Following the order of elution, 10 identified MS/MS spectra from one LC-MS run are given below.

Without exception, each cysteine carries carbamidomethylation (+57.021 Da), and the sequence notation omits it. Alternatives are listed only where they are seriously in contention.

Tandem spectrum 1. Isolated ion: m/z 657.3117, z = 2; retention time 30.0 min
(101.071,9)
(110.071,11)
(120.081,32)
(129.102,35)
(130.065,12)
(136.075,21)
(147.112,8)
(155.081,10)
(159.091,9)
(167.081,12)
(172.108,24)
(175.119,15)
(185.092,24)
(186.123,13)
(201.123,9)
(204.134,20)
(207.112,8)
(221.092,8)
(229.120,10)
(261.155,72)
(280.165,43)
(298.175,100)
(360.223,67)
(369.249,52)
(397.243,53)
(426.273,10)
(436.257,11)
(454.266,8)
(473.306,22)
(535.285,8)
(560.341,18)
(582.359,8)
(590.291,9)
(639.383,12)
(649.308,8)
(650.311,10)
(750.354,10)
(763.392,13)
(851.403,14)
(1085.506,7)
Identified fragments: [(136.075, "immonium Y"), (175.119, "y1"), (221.092, "b2"), (535.285, "y5"), (650.311, "y6"), (763.392, "y7")]
Putative IDs: {"YGACVIDASTTR": "90%"}
Modifications: only the fixed ones | Calculated monoisotopic mass: 1312.6082 Da | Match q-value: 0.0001

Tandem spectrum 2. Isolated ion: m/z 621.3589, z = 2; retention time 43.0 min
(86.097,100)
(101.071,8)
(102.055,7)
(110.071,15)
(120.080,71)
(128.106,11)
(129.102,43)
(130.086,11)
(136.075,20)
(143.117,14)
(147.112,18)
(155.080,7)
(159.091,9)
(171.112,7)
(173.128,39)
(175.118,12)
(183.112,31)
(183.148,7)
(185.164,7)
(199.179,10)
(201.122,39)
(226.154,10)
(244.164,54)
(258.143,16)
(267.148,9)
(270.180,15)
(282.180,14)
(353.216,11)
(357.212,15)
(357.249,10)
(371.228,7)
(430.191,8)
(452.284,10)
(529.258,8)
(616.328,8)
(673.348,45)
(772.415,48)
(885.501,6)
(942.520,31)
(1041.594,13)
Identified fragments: [(86.097, "immonium L/I"), (129.102, "y1-H2O"), (130.086, "y1-NH3"), (143.117, "int(GI-CO)"), (147.112, "y1"), (171.112, "int(GI)"), (173.128, "a2"), (183.112, "b2-H2O"), (201.122, "b2"), (226.154, "y2-H2O"), (244.164, "y2"), (258.143, "int(TVG)"), (270.180, "int(VGI)"), (282.180, "b3-H2O"), (357.212, "b4"), (357.249, "y3"), (371.228, "int(TVGI)"), (452.284, "b5-H2O"), (616.328, "y6"), (673.348, "y7"), (772.415, "y8"), (885.501, "y9"), (942.520, "y10"), (1041.594, "y11")]
Putative IDs: {"VTVGIVGGSDLPK": "99%"}
Modifications: none | Calculated monoisotopic mass: 1240.7027 Da | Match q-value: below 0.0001

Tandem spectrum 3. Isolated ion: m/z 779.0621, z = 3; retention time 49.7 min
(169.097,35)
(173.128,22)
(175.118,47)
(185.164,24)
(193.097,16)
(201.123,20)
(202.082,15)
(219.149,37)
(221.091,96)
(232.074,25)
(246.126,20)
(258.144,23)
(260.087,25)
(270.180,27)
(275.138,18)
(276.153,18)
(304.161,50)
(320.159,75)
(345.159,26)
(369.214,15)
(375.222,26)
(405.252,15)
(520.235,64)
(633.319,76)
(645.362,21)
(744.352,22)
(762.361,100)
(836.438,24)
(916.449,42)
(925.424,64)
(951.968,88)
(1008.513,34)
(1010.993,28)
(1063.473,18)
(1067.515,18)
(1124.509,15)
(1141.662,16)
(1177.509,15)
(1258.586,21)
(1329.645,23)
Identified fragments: [(193.097, "a2"), (221.091, "b2"), (258.144, "y2-H2O"), (270.180, "int(GVI)"), (276.153, "y2"), (320.159, "b3"), (345.159, "int(IAC)"), (375.222, "y3"), (836.438, "y15++"), (916.449, "y16++"), (951.968, "y17++"), (1008.513, "y18++")]
Putative IDs: {"YGVIACIQTAENRVDAAQVEK": "90%"}
Modifications: only the fixed ones | Calculated monoisotopic mass: 2334.1638 Da | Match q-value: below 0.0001

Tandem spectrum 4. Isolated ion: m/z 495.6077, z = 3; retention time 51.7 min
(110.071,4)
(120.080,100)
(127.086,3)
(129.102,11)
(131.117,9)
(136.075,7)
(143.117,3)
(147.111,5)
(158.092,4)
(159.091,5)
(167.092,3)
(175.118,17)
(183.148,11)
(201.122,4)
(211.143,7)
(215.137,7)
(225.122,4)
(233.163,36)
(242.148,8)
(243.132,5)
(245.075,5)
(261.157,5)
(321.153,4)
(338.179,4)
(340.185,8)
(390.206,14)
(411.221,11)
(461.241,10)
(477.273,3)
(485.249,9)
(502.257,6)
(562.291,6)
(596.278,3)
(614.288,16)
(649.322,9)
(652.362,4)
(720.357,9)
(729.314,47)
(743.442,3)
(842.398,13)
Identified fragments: [(158.092, "y1-NH3"), (175.118, "y1"), (225.122, "b2-NH3"), (242.148, "b2"), (390.206, "y4"), (461.241, "y5"), (562.291, "y6"), (649.322, "y7"), (652.362, "b6"), (720.357, "y8")]
Putative IDs: {"LQPLEAIASTAGGTR": "99%"}
Modifications: none | Calculated monoisotopic mass: 1483.7995 Da | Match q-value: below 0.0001
Likely co-fragmented peptide: FLDEFYR (2+), giving b2 261.157, y2 338.179, y3 485.249, y4 614.288, y5 729.314, y6 842.398

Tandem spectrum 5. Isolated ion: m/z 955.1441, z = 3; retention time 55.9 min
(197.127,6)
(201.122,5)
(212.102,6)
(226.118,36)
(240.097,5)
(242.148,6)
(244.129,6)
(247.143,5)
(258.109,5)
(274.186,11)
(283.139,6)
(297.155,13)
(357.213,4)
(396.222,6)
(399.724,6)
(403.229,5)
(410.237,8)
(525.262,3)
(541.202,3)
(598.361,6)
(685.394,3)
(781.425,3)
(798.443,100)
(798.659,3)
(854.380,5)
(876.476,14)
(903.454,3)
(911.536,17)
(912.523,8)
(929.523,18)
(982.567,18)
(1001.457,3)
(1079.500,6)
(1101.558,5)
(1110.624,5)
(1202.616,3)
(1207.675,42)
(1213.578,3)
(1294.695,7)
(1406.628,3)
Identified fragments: [(212.102, "int(PN)"), (226.118, "b3-H2O"), (240.097, "int(EQ-H2O)"), (242.148, "int(LGA)"), (244.129, "b3"), (258.109, "int(EQ)"), (274.186, "y2"), (283.139, "int(PNA)"), (297.155, "int(PQA)"), (357.213, "b4"), (396.222, "b5-H2O"), (399.724, "y7++"), (403.229, "y3"), (410.237, "int(PQAL)"), (525.262, "int(PNALE)"), (781.425, "y7-NH3"), (798.443, "y7"), (854.380, "b9-NH3"), (911.536, "y8"), (982.567, "y9"), (1110.624, "y10"), (1207.675, "y11"), (1213.578, "b13"), (1294.695, "y12")]
Putative IDs: {"GSVLGAEQEEVGGNQNSPQALPNALEVR": "90%"}
Modifications: none | Calculated monoisotopic mass: 2862.4108 Da | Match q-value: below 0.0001

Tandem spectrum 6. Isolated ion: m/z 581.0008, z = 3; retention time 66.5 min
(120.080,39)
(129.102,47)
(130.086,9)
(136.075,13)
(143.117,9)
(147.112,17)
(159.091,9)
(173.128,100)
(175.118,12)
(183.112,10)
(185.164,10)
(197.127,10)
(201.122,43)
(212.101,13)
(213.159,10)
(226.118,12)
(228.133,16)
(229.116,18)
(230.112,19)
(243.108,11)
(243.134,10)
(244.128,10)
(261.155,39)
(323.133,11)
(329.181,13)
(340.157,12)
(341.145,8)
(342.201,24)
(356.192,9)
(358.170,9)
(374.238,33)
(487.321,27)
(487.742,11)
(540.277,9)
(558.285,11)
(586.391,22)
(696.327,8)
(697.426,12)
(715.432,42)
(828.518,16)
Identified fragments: [(129.102, "y1-H2O"), (130.086, "y1-NH3"), (147.112, "y1"), (173.128, "a2"), (183.112, "b2-H2O"), (185.164, "int(VL-CO)"), (201.122, "b2"), (212.101, "int(QT-H2O)"), (213.159, "int(VL)"), (228.133, "int(VQ)"), (229.116, "int(EV)"), (230.112, "int(QT)"), (243.108, "int(NQ)"), (243.134, "int(IE)"), (244.128, "y2-NH3"), (261.155, "y2"), (329.181, "b3"), (340.157, "int(QTQ-H2O)"), (342.201, "int(IEV)"), (356.192, "int(QLN)"), (358.170, "int(QTQ)"), (374.238, "y3"), (487.321, "y4"), (540.277, "b5-H2O"), (558.285, "b5"), (586.391, "y5"), (697.426, "y6-H2O"), (715.432, "y6"), (828.518, "y7")]
Putative IDs: {"TVQTQLNQIEVLLNK": "99%"}
Modifications: none | Calculated monoisotopic mass: 1739.9781 Da | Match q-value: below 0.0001

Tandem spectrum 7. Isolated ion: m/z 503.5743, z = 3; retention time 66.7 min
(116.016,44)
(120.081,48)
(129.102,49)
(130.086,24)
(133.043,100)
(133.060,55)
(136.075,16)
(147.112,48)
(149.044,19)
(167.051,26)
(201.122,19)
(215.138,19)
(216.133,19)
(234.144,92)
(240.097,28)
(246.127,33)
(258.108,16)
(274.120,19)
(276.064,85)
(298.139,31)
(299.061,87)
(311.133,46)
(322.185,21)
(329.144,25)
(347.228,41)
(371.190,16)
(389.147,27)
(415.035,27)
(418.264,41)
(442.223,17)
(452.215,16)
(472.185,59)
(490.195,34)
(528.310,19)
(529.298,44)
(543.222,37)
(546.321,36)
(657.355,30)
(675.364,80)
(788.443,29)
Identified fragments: [(129.102, "y1-H2O"), (130.086, "y1-NH3"), (133.043, "immonium C(cam)"), (147.112, "y1"), (201.122, "y4-NH3++"), (215.138, "int(LT)"), (216.133, "y2-H2O"), (234.144, "y2"), (240.097, "int(EQ-H2O)"), (246.127, "int(CL-CO)"), (258.108, "int(EQ)"), (274.120, "int(CL)"), (276.064, "b2"), (311.133, "int(EQA-H2O)"), (329.144, "int(EQA)"), (347.228, "y3"), (371.190, "int(LEQ)"), (389.147, "b3"), (418.264, "y4"), (472.185, "b4-H2O"), (490.195, "b4"), (528.310, "y5-H2O"), (529.298, "y5-NH3"), (543.222, "b5-H2O"), (546.321, "y5"), (657.355, "y6-H2O"), (675.364, "y6"), (788.443, "y7")]
Putative IDs: {"DCLTACLEQALSK": "99%"}
Modifications: only the fixed ones | Calculated monoisotopic mass: 1507.7011 Da | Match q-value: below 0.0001

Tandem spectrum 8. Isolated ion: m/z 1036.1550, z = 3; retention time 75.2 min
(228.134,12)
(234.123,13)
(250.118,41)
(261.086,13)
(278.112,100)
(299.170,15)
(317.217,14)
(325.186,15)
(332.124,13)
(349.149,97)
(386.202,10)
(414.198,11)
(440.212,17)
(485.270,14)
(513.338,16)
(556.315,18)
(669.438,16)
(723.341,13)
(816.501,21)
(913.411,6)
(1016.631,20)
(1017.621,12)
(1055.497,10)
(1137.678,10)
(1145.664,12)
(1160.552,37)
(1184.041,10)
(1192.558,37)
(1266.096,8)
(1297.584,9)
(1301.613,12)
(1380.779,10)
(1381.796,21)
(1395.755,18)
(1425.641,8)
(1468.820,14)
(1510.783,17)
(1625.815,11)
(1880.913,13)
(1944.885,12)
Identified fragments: [(228.134, "int(IN)"), (250.118, "a2"), (261.086, "b2-NH3"), (278.112, "b2"), (299.170, "int(AIN)"), (317.217, "y3"), (325.186, "int(PLN)"), (332.124, "b3-NH3"), (349.149, "b3"), (440.212, "int(PLND)"), (513.338, "y5"), (669.438, "y6"), (723.341, "b6"), (816.501, "y7"), (1016.631, "y9"), (1145.664, "y10"), (1160.552, "y21-CH4SO++"), (1184.041, "y21-NH3++"), (1192.558, "y21++"), (1266.096, "y22++"), (1395.755, "y12"), (1510.783, "y13"), (1625.815, "y14"), (1944.885, "y17")]
Putative IDs: {"NYAINFPLNDGM[+15.9949]DDDSYESIFRPVIGK": "99%"}
Modifications: oxidation on M12 | Calculated monoisotopic mass: 3105.4390 Da | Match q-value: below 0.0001

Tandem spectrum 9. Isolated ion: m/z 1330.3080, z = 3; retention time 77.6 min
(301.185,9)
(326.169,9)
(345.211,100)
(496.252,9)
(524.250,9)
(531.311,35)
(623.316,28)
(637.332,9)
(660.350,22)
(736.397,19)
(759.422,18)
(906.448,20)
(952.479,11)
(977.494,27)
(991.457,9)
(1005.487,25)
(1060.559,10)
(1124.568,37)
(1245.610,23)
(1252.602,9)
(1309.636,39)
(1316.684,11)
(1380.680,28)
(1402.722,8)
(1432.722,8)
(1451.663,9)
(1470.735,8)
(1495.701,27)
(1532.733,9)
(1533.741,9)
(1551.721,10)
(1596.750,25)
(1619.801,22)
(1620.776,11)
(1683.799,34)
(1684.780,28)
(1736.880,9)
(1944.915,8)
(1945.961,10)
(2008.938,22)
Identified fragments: [(326.169, "int(PDL)"), (345.211, "y3"), (531.311, "y5"), (623.316, "b6"), (660.350, "y6"), (736.397, "b7"), (759.422, "y7"), (906.448, "y8"), (952.479, "b9"), (977.494, "y9"), (1005.487, "b10-H2O"), (1060.559, "y10-CH4SO"), (1124.568, "y10"), (1252.602, "y11"), (1309.636, "y12"), (1316.684, "y13-CH4SO"), (1380.680, "y13"), (1451.663, "b15-H2O"), (1495.701, "y14"), (1551.721, "b16-NH3"), (1596.750, "y15"), (1683.799, "y16"), (2008.938, "y19")]
Putative IDs: {"VGVYGFITDASTGNSVLANNPDLSTDAGQFAM[+15.9949]VESVTPK": "90%"}
Modifications: oxidation on M32 | Calculated monoisotopic mass: 3987.9048 Da | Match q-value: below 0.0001

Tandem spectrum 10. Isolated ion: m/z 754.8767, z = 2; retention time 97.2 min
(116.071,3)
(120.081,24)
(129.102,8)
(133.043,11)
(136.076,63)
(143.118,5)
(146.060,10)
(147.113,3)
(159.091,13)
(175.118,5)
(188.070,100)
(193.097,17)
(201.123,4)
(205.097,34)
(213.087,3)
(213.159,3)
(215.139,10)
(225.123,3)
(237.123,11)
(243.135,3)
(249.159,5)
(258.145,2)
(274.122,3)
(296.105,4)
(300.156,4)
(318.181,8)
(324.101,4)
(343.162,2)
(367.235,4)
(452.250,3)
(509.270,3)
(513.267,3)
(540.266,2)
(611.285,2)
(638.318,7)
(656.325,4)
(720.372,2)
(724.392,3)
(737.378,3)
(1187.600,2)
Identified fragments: [(133.043, "immonium C(cam)"), (136.076, "immonium Y"), (159.091, "immonium W"), (205.097, "y1"), (215.139, "a2"), (225.123, "b2-H2O"), (243.135, "b2"), (300.156, "b3"), (318.181, "y2"), (343.162, "int(GGEV)"), (452.250, "b5-H2O"), (509.270, "b6-H2O"), (638.318, "b7-H2O"), (656.325, "b7"), (737.378, "b8-H2O")]
Putative IDs: {"ELGIGGEVLCYIW": "90%"}
Modifications: only the fixed ones | Calculated monoisotopic mass: 1507.7381 Da | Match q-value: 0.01

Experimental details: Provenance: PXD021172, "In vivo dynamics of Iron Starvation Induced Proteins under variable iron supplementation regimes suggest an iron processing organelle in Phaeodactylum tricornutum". Taxonomy: Phaeodactylum tricornutum. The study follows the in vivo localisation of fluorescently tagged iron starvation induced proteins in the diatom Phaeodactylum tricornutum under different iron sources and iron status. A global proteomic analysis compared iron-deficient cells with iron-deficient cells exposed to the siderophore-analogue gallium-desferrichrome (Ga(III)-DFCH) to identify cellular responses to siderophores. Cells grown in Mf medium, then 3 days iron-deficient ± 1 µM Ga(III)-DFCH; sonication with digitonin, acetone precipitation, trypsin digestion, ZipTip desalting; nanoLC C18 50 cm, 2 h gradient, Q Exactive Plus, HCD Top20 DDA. Recorded for this sample: material: cells. Proteins were proteolysed with trypsin. The mass spectrometer used for acquisition was Q Exactive Plus.